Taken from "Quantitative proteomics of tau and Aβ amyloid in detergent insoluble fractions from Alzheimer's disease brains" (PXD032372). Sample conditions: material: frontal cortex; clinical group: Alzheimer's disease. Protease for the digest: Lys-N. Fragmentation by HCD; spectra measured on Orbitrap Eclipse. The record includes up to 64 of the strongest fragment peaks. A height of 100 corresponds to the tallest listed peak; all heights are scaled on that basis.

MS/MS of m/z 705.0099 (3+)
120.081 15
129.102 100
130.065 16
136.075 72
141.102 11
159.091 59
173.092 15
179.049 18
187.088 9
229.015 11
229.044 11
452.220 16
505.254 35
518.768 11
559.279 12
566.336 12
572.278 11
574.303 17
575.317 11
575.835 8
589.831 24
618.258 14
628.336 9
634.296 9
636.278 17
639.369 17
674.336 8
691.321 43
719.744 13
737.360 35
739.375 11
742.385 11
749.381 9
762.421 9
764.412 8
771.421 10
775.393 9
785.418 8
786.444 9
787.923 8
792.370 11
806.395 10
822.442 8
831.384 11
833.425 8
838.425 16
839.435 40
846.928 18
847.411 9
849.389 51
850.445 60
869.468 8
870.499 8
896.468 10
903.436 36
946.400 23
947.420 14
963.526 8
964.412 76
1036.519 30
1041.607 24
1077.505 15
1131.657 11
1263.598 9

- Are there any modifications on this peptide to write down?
  Yes. Present: oxidation on M5 and carbamidomethylation on C18.

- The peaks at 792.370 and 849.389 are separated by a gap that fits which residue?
  The residue matching the gap of 57.019 is glycine (G), residue mass 57.021.

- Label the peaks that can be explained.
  {"964.41": "y9", "136.08": "imm(Y)", "850.45": "b7", "159.09": "imm(W)", "849.39": "y8", "691.32": "y6", "505.25": "y4", "737.36": "b6", "1036.52": "b8", "946.40": "y9-18", "179.05": "y1", "574.30": "b5", "1077.51": "y10", "518.77": "b8^2+", "575.32": "b9^2+", "792.37": "y7", "831.38": "y8-18", "634.30": "y5", "1263.60": "y11", "833.43": "b7-17"}

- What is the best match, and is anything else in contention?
  1. KVQAM[Oxidation]YIWIDGTGEGLRC[Carbamidomethyl] 0.99

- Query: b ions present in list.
  b5, b6, b7, b8 and b9.

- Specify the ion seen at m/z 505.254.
  Ion y4 is the peak at m/z 505.254: the last 4 residues (GLRC), charge 1+.

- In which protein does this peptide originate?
  Glutamine synthetase (GLUL, P15104), residues 25 to 42.

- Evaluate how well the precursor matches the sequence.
  Computed m/z 705.0117, giving -2.5 ppm error.